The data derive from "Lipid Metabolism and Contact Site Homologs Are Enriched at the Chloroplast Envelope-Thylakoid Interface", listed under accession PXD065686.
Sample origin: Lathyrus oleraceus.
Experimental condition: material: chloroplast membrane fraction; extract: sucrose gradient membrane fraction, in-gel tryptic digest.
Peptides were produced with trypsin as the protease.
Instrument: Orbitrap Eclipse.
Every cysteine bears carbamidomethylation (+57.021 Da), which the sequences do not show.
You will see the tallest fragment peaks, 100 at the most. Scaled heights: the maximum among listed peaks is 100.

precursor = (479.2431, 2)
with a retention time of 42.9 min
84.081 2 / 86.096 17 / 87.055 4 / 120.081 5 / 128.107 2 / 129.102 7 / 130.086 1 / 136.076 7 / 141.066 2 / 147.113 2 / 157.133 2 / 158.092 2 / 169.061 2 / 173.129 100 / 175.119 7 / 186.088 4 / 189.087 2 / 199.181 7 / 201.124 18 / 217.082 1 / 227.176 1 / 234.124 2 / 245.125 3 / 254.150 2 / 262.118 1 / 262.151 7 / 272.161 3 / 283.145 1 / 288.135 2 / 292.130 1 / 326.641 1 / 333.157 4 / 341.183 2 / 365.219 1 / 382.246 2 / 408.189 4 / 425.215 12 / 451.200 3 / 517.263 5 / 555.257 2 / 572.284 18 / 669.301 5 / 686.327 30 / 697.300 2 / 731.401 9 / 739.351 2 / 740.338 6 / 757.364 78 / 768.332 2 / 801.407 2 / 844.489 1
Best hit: SLANFYSR [99%]
Mods: none
Precursor mass error: +0.1 ppm
From protein: Uncharacterized protein (KIW84_065625, A0A9D4WG32)
Position in protein: 174-181
Observed mass: 956.472 Da
Residues the ladder does not order: S1-L2
What each peak is: 86.10 -> imm L/I, 87.06 -> imm N, 120.08 -> imm F, 136.08 -> imm Y, 158.09 -> y1-NH3, 173.13 -> a2, 175.12 -> y1, 186.09 -> internal AN, 201.12 -> b2, 234.12 -> internal NF-CO, 245.13 -> y2-NH3, 254.15 -> b3-H2O, 262.12 -> internal NF, 262.15 -> y2, 272.16 -> b3, 333.16 -> internal ANF, 408.19 -> y3-NH3, 425.22 -> y3, 555.26 -> y4-NH3, 572.28 -> y4, 669.30 -> y5-NH3, 686.33 -> y5, 739.35 -> y6-H2O, 740.34 -> y6-NH3, 757.36 -> y6